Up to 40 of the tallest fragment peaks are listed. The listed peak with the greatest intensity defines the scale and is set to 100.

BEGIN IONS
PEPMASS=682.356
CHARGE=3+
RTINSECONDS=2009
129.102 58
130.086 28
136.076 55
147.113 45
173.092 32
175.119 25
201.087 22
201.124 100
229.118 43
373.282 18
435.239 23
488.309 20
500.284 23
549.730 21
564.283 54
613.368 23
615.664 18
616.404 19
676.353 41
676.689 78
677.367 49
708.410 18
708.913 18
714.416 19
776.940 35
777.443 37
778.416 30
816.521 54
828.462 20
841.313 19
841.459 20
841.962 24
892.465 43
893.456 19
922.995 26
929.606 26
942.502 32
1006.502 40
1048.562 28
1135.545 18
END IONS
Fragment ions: {"129.102": "y1-H2O", "130.086": "y1-NH3", "136.076": "Y immonium", "147.113": "y1", "173.092": "a2", "201.087": "b2", "201.124": "int LS", "373.282": "y3", "488.309": "y4", "549.730": "b10-H2O++", "615.664": "y16+++", "616.404": "y5", "676.353": "precursor-H2O+++", "676.689": "precursor-NH3+++", "708.410": "y13++", "708.913": "y13++ isotope", "776.940": "y14++", "777.443": "y14++ isotope", "816.521": "y7", "841.313": "b8-H2O", "841.459": "y15++", "841.962": "y15++ isotope", "922.995": "y16++", "929.606": "y8"}
Ranked matches:
- EAYEHDGGKELSLKDLLK: 99%
Modified residues: none
Theoretical neutral mass: 2044.0477 Da
Matched intensity: 63%
Bonds covered: 10 of 17
Precursor neutral mass: 2044.046 Da
Order not fixed by the main ion series: E1-A2, D6-E10, S12-L13
Probably mixed in: DLENNTIEIM(ox)R (2+), giving y1 175.119, b2 229.118, y3 435.239, y4 564.283, y5 677.367, y6 778.416, y8 1006.502, y9 1135.545

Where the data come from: The sample material stems from Prevotella intermedia ATCC 25611 = DSM 20706. Sample details: strain: ATCC 25611. Digestion protease: trypsin. Acquired on Orbitrap Fusion Lumos.